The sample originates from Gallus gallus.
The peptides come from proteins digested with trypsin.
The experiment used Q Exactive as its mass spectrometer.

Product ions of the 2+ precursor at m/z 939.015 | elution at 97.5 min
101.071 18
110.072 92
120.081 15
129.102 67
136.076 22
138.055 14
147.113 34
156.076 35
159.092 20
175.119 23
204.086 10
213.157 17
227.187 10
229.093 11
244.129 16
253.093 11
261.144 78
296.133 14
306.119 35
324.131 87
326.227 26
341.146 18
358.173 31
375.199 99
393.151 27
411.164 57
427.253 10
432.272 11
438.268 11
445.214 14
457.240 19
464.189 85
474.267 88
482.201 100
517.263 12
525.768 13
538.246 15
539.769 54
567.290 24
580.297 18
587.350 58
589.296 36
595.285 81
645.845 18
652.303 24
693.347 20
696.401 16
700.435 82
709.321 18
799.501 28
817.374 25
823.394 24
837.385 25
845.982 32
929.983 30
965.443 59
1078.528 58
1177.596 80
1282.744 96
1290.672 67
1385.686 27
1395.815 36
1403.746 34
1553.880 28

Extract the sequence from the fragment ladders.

Precursor: m/z 939.015; charge: 2+; neutral mass: 1876.015 Da.

Reading from the C-terminal end, the y series starts at water plus a proton (19.018):
y1 147.113: +128.095 = K
y3 375.199: +228.086 = a gap that could be M + P, or N + N
y4 474.267: +99.068 = V
y5 587.350: +113.083 = L/I
y6 700.435: +113.085 = L/I
y7 799.501: +99.066 = V
y? 1282.744: +483.243 = an unread stretch
y? 1395.815: +113.071 = L/I
y? 1553.880: +158.065 = a gap that could be A + S, or G + T
Gap from the last y ion to MH+: 323.14 = a gap that could be H + W

b ladder, starting at 1.007 for a proton, read from the N-terminus:
b? 324.131: +323.124 = a gap that could be H + W
b? 411.164: +87.033 = S
b? 482.201: +71.037 = A
b? 595.285: +113.084 = L/I
b? 652.303: +57.018 = G
b? 709.321: +57.018 = G
b? 837.385: +128.064 = Q
b? 965.443: +128.058 = Q
b? 1078.528: +113.085 = L/I
b? 1177.596: +99.068 = V
b? 1290.672: +113.076 = L/I
b? 1403.746: +113.074 = L/I

Sequence with mass gaps: [gap 323.124]SALGGQQLVLLV[gap 228.086]K. Leu and Ile weigh the same, so both are written L.

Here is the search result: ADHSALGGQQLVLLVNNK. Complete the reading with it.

323.124 Da is ADH, whose residues add up to 323.123.
228.086 Da is NN, whose residues add up to 228.086.
Its calculated mass is 1876.017 Da, and the precursor gives 1876.015.

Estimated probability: 99%
Peak assignments: {"147.113": "y1", "375.199": "y3", "474.267": "y4", "587.350": "y5", "700.435": "y6", "799.501": "y7", "1282.744": "y12", "1395.815": "y13", "1553.880": "y15", "845.982": "y16^2", "324.131": "b3", "411.164": "b4", "482.201": "b5", "595.285": "b6", "652.303": "b7", "709.321": "b8", "837.385": "b9", "965.443": "b10", "1078.528": "b11", "539.769": "b11^2", "1177.596": "b12", "589.296": "b12^2", "1290.672": "b13", "645.845": "b13^2", "1403.746": "b14", "129.102": "y1-18", "244.129": "y2-17", "358.173": "y3-17", "457.240": "y4-17", "306.119": "b3-18", "393.151": "b4-18", "464.189": "b5-18", "580.297": "b12-18^2", "296.133": "a3", "567.290": "a6", "229.093": "NN internal", "253.093": "DH internal", "101.071": "immonium Q", "110.072": "immonium H"}